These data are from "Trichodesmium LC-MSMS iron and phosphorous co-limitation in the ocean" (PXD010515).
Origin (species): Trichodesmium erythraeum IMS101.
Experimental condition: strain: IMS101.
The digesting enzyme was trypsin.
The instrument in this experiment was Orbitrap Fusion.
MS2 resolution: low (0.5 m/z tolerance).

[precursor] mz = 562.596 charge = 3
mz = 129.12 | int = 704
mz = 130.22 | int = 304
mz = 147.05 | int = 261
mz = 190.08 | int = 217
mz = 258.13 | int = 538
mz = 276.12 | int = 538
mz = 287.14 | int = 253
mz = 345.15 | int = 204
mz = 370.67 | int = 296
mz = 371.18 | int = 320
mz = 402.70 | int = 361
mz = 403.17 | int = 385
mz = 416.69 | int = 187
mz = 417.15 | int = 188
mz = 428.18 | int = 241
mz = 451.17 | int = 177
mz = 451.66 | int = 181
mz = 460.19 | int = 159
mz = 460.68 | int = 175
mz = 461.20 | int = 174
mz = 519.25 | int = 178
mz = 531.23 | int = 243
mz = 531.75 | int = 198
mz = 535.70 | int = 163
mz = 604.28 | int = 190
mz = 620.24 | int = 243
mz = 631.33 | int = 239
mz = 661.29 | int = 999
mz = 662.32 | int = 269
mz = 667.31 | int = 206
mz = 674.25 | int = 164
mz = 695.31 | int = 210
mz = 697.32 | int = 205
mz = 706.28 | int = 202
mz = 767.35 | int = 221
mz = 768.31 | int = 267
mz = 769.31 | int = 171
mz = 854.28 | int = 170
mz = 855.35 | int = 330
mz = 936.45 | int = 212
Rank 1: FRPM(+15.99)FHSFTGADEK
ID confidence: 99%
Other possibilities: none close
Mods: oxidation on M4
Intensity explained: 43%
Protein match: Glutathione reductase (Tery_4747, Q10VM1)
Residues: 372-385
Observed mass: 1684.766 Da
Labelled peaks: y1-H2O (129.12) | y2-H2O (258.13) | y2 (276.12) | y1 (147.05) | b2-NH3 (287.14) | y6 (620.24) | b4-NH3 (531.23) | y8++ (428.18) | y7 (767.35) | b5 (695.31) | a5 (667.31) | b12++ (706.28) | b6++ (417.15) | y5 (519.25) | b7-H2O++ (451.17) | b7++ (460.68) | y8 (854.28)